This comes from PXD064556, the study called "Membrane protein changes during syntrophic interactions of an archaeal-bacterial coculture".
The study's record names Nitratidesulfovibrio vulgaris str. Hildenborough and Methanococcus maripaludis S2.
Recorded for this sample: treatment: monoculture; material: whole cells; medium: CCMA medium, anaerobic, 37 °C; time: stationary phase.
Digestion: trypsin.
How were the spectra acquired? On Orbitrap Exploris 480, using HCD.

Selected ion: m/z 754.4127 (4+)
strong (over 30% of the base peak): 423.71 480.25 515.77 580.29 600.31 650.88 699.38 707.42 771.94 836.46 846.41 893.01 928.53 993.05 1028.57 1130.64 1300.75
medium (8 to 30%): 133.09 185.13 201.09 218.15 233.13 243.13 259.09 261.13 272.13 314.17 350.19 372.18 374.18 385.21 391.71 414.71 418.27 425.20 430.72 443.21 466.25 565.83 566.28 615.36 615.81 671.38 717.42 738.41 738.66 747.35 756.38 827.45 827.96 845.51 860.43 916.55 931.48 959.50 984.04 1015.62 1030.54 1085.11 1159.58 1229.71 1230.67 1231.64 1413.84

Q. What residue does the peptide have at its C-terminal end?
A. K, lysine.

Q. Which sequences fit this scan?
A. VSRDAAVM[Oxidation]LAEALEEIAVDVAKEAVSLAK - 99%

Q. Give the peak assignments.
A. 218.15 = y2 | 418.27 = y4 | 717.42 = y7 | 845.51 = y8 | 916.55 = y9 | 1015.62 = y10 | 1130.64 = y11 | 565.83 = y11^2 | 1229.71 = y12 | 615.36 = y12^2 | 1300.75 = y13 | 650.88 = y13^2 | 1413.84 = y14 | 707.42 = y14^2 | 771.94 = y15^2 | 836.46 = y16^2 | 893.01 = y17^2 | 928.53 = y18^2 | 993.05 = y19^2 | 1028.57 = y20^2 | 1085.11 = y21^2 | 600.31 = b6 | 699.38 = b7 | 350.19 = b7^2 | 846.41 = b8 | 423.71 = b8^2 | 959.50 = b9 | 480.25 = b9^2 | 1030.54 = b10 | 515.77 = b10^2 | 1159.58 = b11 | 580.29 = b11^2 | 615.81 = b12^2 | 984.04 = y19-H2O^2 | 414.71 = b8-H2O^2 | 671.38 = a7 | 738.41 = parent-CH4SO^4 | 185.13 = int LA | 201.09 = int AE | 233.13 = int M[Oxidation]L-CO | 243.13 = int LE | 259.09 = int EE | 261.13 = int M[Oxidation]L | 272.13 = int AEA | 314.17 = int LAE | 372.18 = int LEE | 385.21 = int LAEA | 443.21 = int EALE | 738.66 = parent-CH4SO^4 M+1

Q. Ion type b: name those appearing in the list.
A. b6, b7, b8, b9, b10, b11 and b12.

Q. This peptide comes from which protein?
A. Archaeal histone B (HMmB, Q6LXK3, Methanococcus maripaludis), residues 21 to 49.

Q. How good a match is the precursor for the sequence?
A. Calculation gives m/z 754.4074, hence an error of +7.0 ppm.